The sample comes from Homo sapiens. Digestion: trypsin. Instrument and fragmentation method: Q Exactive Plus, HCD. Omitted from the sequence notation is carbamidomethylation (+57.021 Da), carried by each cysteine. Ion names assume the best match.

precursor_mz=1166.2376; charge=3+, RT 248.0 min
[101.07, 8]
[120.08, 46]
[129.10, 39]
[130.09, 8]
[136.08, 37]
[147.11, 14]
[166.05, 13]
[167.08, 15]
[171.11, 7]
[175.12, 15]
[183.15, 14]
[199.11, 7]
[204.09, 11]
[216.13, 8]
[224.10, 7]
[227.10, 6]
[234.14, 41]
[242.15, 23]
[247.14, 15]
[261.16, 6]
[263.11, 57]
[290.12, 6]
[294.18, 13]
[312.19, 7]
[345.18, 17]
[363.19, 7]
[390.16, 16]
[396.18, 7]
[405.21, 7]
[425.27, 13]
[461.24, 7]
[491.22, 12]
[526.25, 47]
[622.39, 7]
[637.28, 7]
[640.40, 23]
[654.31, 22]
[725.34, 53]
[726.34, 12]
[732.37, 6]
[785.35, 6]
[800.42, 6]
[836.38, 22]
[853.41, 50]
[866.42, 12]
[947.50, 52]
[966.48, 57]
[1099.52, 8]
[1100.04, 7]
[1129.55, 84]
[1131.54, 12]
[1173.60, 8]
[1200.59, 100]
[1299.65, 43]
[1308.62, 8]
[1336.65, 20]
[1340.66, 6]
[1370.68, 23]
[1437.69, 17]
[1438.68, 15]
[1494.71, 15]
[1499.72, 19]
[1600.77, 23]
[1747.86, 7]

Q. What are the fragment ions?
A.
147.11 y1 +K
234.14 y2 +S
363.19 y3 +E
526.25 y4 +Y
654.31 y5 +Q
725.34 y6 +A
853.41 y7 +Q
966.48 y8 +I
1129.55 y9 +Y
1200.59 y10 +A
1299.65 y11 +V
1370.68 y12 +A
1499.72 y13 +E
1600.77 y14 +T
1747.86 y15 +F
216.13 b2 +KS
640.40 b6
947.50 b8 +CF
1173.60 b10 +PE
1336.65 b11 +Y
1437.69 b12 +T
1494.71 b13 +G
1099.52 b20 2+
129.10 y1-H2O
130.09 y1-NH3
345.18 y3-H2O
637.28 y5-NH3
836.38 y7-NH3
199.11 b2-NH3
622.39 b6-H2O
312.19 b6-NH3 2+
866.42 b16-H2O 2+
171.11 int(AV)
227.10 int(PE)
242.15 int(IQ)
390.16 int(PEY)
405.21 int(YIQ)
101.07 immonium Q
120.08 immonium F
136.08 immonium Y

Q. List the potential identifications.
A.
1. KSPLTICFPEYTGPSAFTEAVAYIQAQYESK, probability 99%

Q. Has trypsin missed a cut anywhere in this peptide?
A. Missed after K1; count 1.

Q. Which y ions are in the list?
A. y1, y2, y3, y4, y5, y6, y7, y8, y9, y10, y11, y12, y13, y14 and y15.